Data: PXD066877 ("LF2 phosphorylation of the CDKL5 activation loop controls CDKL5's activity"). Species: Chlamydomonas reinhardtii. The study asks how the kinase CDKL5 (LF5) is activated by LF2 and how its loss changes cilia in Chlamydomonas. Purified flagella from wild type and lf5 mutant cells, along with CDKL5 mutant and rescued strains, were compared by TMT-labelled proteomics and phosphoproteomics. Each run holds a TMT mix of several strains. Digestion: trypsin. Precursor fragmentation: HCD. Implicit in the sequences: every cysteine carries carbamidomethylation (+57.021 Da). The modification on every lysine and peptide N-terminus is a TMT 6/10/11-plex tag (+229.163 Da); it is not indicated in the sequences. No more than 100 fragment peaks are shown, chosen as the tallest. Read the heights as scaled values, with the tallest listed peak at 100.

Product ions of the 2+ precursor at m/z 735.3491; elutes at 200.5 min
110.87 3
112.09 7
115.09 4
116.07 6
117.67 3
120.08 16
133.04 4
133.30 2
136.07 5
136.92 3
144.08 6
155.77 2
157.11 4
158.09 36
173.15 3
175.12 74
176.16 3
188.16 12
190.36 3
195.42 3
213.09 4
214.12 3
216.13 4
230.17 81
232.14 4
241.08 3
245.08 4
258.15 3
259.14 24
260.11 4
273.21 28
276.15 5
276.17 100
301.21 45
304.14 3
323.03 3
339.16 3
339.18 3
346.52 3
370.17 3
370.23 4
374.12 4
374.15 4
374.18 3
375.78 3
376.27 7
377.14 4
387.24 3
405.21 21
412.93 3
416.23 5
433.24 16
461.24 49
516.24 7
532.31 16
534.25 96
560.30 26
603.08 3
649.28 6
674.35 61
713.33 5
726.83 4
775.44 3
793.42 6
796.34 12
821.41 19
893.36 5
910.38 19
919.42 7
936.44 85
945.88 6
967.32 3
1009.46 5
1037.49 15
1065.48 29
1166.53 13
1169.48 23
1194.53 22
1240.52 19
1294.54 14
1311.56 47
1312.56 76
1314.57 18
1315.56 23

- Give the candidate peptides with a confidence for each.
  ACVNFDEETR - 0.99

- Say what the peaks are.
  112.09 imm R-17
120.08 imm F
133.04 imm C(cam)
157.11 y1-18
158.09 y1-17
175.12 y1
214.12 internal VN
230.17 cleaved tag
245.08 internal DE
258.15 y2-18
259.14 y2-17
260.11 internal CV
273.21 a1
276.17 y2
301.21 b1
374.12 internal DEE
374.15 internal CVN
377.14 internal NFD
405.21 y3
433.24 a2
461.24 b2
516.24 y4-18
532.31 a3
534.25 y4
560.30 b3
649.28 y5
674.35 b4
726.83 parent-17^2
793.42 a5
796.34 y6
821.41 b5
893.36 y7-17
910.38 y7
919.42 b6-17
936.44 b6
1009.46 y8
1037.49 a7
1065.48 b7
1166.53 a8
1169.48 y9
1194.53 b8

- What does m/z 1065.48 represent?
  m/z 1065.48 is due to b7, that is, the first 7 residues (ACVNFDE), charge 1+.